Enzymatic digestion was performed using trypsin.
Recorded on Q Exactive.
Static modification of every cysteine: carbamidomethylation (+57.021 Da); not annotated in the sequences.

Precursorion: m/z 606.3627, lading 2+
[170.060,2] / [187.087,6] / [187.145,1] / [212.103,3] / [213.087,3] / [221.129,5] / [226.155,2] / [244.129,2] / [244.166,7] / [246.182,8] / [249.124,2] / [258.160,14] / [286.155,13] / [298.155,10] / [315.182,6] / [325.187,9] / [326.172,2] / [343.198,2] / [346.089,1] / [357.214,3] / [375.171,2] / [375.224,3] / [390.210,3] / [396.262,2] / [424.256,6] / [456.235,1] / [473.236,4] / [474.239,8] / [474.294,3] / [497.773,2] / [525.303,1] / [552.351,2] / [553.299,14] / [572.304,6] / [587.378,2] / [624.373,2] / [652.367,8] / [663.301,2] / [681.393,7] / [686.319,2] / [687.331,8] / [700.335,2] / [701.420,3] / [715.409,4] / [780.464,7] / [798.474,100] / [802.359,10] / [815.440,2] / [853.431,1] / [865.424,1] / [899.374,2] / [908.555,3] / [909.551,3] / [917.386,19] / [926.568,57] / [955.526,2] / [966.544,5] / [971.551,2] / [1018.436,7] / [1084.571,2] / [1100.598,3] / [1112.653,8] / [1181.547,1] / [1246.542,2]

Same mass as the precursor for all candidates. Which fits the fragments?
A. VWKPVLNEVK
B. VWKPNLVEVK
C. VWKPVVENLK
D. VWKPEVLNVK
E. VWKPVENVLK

Selected: B, VWKPNLVEVK.

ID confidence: almost certain, 99%
Fragment annotation: 212.103 is int(PN); 226.155 is int(KP); 246.182 is y2; 258.160 is a2; 286.155 is b2; 315.182 is int(WK); 325.187 is int(PNL); 357.214 is y3-H2O; 375.224 is y3; 424.256 is int(PNLV); 474.294 is y4; 553.299 is int(PNLVE); 587.378 is y5; 652.367 is int(PNLVEV); 701.420 is y6; 780.464 is y7-H2O; 798.474 is y7; 908.555 is y8-H2O; 909.551 is y8-NH3; 926.568 is y8; 966.544 is b8; 1112.653 is y9